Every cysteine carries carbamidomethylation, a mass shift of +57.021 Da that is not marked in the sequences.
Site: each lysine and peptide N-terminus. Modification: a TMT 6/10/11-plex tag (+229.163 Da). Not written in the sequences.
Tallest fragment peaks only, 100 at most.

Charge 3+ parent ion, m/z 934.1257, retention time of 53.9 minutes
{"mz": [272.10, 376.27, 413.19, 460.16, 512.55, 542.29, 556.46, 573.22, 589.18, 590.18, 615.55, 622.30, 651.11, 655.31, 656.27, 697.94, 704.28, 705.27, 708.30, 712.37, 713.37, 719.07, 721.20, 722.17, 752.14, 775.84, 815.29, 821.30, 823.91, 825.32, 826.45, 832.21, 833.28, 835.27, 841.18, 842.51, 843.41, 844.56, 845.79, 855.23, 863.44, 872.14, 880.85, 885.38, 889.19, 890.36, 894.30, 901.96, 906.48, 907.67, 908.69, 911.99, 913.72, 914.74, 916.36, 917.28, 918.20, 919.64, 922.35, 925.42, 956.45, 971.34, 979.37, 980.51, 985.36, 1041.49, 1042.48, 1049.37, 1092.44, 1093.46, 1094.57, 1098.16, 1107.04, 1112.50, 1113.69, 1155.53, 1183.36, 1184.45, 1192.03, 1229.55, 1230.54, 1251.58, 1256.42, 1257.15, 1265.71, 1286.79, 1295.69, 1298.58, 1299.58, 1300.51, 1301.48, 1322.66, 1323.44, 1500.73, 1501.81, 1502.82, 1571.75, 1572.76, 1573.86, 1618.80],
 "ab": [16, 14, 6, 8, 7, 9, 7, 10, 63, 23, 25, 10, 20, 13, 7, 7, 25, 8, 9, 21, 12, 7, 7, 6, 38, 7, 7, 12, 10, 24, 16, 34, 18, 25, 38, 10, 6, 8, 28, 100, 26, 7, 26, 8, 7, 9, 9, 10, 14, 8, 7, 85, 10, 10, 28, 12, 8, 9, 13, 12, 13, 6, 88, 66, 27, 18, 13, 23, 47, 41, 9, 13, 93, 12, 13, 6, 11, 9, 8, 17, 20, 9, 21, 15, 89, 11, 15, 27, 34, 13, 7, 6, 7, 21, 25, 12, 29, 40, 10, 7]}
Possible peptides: {"PGGTLGLSEAADSDAHLFQDSTEPR": "99%"}
PTMs: only the fixed ones; Formula: C116[13C]4H187N32[15N]O44; Calculated mass: 2799.3514 Da; Precursor mass error: +1.4 ppm; Matched intensity: 45%; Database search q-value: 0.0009; Protein match: 182 kDa tankyrase-1-binding protein (TNKS1BP1, Q9C0C2); Species: Homo sapiens; Measured neutral mass: 2799.355 Da; Order taken from the database: P1-T4, L7-E9, A11-D12, S21-E23, P24-R25
Assignments: 272.10 y2 | 413.19 a3 | 542.29 b4 | 589.18 y5 | 590.18 y5 M+1 | 655.31 b5 | 656.27 b5 M+1 | 704.28 y6 | 705.27 y6 M+1 | 708.30 y12++ | 712.37 b6 | 713.37 b6 M+1 | 752.14 y13++ | 815.29 y7-NH3 | 825.32 b7 or y24+++ | 832.21 y7 | 833.28 y7 M+1 | 845.79 b16-H2O++ | 855.23 b16++ | 880.85 y16++ | 979.37 y8 | 980.51 y8 M+1 | 1041.49 b9 | 1042.48 b9 M+1 | 1092.44 y9 | 1093.46 y9 M+1 | 1112.50 b10 | 1155.53 a11 | 1229.55 y10 | 1298.58 b12 | 1300.51 y11 | 1301.48 y11 M+1 | 1500.73 b14 | 1571.75 b15

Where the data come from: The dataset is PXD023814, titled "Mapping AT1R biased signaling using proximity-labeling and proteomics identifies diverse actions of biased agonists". The sample originates from Homo sapiens. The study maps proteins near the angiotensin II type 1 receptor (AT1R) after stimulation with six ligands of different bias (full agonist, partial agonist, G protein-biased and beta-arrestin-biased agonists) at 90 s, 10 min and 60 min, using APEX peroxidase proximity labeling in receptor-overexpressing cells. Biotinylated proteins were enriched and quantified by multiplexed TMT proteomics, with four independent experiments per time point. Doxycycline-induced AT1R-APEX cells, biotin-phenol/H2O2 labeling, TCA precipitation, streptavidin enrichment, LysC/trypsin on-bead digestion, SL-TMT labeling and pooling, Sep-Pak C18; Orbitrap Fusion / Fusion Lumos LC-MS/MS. Digested with trypsin. Dissociation method: CID. The fragment scans are low resolution (about ±0.5 m/z).